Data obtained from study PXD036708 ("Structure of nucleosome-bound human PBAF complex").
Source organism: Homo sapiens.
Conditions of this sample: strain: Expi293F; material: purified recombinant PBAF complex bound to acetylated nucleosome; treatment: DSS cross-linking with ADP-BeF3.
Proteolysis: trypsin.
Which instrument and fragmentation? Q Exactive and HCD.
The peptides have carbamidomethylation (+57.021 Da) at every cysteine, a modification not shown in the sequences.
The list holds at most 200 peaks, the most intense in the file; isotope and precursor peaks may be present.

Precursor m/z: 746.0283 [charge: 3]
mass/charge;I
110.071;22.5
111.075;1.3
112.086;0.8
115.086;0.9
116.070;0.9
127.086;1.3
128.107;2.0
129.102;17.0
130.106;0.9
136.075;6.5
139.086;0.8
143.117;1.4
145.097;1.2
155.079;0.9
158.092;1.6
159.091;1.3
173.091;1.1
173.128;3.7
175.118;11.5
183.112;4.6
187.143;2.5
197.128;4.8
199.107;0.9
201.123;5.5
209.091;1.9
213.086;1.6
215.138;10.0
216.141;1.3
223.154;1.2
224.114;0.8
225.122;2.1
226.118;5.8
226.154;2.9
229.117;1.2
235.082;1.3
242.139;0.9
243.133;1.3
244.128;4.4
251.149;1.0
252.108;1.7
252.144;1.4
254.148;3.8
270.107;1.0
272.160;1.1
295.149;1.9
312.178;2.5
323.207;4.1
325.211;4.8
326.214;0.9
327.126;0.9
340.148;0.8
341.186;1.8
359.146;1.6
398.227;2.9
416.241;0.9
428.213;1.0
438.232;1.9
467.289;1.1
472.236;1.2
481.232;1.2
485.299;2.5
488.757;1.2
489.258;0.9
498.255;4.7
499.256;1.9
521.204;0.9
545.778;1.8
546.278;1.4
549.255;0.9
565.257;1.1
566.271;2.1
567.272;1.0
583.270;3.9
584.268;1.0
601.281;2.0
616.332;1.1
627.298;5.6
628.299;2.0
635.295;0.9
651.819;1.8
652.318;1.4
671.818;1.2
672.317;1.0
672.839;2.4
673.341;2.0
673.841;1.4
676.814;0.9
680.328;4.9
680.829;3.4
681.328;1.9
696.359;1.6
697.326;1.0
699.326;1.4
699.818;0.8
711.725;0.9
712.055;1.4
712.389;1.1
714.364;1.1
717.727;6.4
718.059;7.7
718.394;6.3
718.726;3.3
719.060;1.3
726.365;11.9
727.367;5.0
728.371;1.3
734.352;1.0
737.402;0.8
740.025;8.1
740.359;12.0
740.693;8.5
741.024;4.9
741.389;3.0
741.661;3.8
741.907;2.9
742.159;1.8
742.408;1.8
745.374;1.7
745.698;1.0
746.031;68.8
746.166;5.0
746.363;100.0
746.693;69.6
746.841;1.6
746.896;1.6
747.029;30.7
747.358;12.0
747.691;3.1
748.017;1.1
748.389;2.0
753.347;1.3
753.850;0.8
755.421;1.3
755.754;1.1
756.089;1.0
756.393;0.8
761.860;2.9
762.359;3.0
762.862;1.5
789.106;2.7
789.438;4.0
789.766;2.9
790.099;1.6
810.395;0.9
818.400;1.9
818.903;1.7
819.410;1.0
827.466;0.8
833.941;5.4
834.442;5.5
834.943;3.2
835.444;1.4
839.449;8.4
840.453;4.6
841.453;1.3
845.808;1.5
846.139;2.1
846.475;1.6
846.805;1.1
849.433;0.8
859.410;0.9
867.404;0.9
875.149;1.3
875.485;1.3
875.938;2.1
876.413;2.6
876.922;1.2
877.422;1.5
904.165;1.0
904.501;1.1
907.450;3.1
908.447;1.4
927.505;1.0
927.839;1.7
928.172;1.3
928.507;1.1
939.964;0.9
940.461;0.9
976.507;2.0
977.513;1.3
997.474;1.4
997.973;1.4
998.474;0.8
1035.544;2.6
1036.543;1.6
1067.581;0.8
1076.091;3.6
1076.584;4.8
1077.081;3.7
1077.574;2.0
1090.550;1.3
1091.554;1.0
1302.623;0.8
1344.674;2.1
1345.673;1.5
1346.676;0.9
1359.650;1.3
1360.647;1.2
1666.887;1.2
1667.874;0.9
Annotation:
110.07,imm. H
111.08,imm. H 13C
112.09,imm. R-NH3
127.09,int. GP-CO
136.08,imm. Y
155.08,int. GP
158.09,y1-NH3
159.09,imm. W
175.12,y1
201.12,int. LD-CO
213.09,int. PD
215.14,a2
216.14,a2 13C
223.15,int. HL-CO
224.11,int. NH-CO
225.12,b2-H2O
229.12,int. LD
243.13,b2
244.13,int. DK
251.15,int. HL
252.11,int. NH
270.11,int. GPD
295.15,y2-NH3
312.18,y2
327.13,int. PDN
340.15,b3-H2O
472.24,int. LDKD
481.23,y3-NH3
488.76,y7++
489.26,y7++ 13C
498.26,y3
499.26,y3 13C
545.78,y8++
546.28,y8++ 13C
565.26,b10-NH3++
583.27,b5-H2O
584.27,b5-H2O 13C
601.28,b5
627.30,y4
628.30,y4 13C
651.82,y10++
652.32,y10++ 13C
671.82,y11-NH3++
672.32,y11-NH3++ 13C
680.33,y11++
680.83,y11++ 13C
681.33,y11++ 13C2
696.36,b6-H2O
714.36,b6
726.37,y5
727.37,y5 13C
728.37,y5 13C2
740.03,parent-H2O+++
740.36,parent-H2O+++ 13C
740.69,parent-H2O+++ 13C2
741.02,parent-H2O+++ 13C3
746.03,parent+++
746.36,parent+++ 13C
746.69,parent+++ 13C2
747.03,parent+++ 13C3
753.35,y12-NH3++
753.85,y12-NH3++ 13C
761.86,y12++
762.36,y12++ 13C
762.86,y12++ 13C2
818.40,y13++
818.90,y13++ 13C
819.41,y13++ 13C2
839.45,y6
840.45,y6 13C
841.45,y6 13C2
859.41,b7-H2O
867.40,y14-NH3++
939.96,y15++
940.46,y15++ 13C
976.51,y7
977.51,y7 13C
997.47,y16++
997.97,y16++ 13C
998.47,y16++ 13C2
1090.55,y8
1091.55,y8 13C
1302.62,y10
1359.65,y11
1360.65,y11 13C
Top candidate: ELDKDLYGPDNHLVEWHR (0.99)
PTMs: none
Theoretical neutral mass: 2235.0709 Da
Precursor error: -3.5 ppm
Matched intensity: 66%
Cleavages seen: 14 of 17
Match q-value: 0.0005
Order not shown by the fragments: E1-L2, K4-D5, P9-D10